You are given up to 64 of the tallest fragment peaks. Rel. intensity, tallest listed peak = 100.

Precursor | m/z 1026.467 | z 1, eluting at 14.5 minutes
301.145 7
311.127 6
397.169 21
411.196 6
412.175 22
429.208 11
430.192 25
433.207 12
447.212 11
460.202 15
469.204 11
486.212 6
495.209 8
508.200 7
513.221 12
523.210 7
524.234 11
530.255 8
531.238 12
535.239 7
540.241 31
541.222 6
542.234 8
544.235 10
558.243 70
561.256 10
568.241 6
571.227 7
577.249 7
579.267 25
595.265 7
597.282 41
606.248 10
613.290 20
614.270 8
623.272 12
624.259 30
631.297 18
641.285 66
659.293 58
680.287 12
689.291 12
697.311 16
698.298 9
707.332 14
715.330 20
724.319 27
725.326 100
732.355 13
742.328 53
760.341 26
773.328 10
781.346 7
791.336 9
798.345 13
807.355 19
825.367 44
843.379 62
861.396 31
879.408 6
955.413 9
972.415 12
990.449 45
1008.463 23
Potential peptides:
* ETAQQTTTF (99%)
Mods: none
Protein's organism: Homo sapiens
Stretches of unproven order: E1-A3
Peak annotations: 301.145 [int(TAQ)]; 412.175 [b4-H2O]; 429.208 [int(TAQQ)]; 430.192 [b4]; 530.255 [a5]; 540.241 [b5-H2O]; 541.222 [b5-NH3]; 558.243 [b5]; 579.267 [y5-H2O]; 597.282 [y5]; 631.297 [a6]; 641.285 [b6-H2O]; 659.293 [b6]; 707.332 [y6-H2O]; 725.326 [y6]; 732.355 [a7]; 742.328 [b7-H2O]; 760.341 [b7]; 843.379 [b8-H2O]; 861.396 [b8]; 879.408 [y8-H2O]; 1008.463 [p-H2O]

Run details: The material is from Homo sapiens. Conditions of this sample: material: pleural effusion cells; clinical group: epithelioid malignant pleural mesothelioma; extract: HLA class I peptides (W6/32 immunoprecipitation). There was no protease digestion in this experiment. The mass spectrometer used for acquisition was Bruker Daltonics timsTOF series.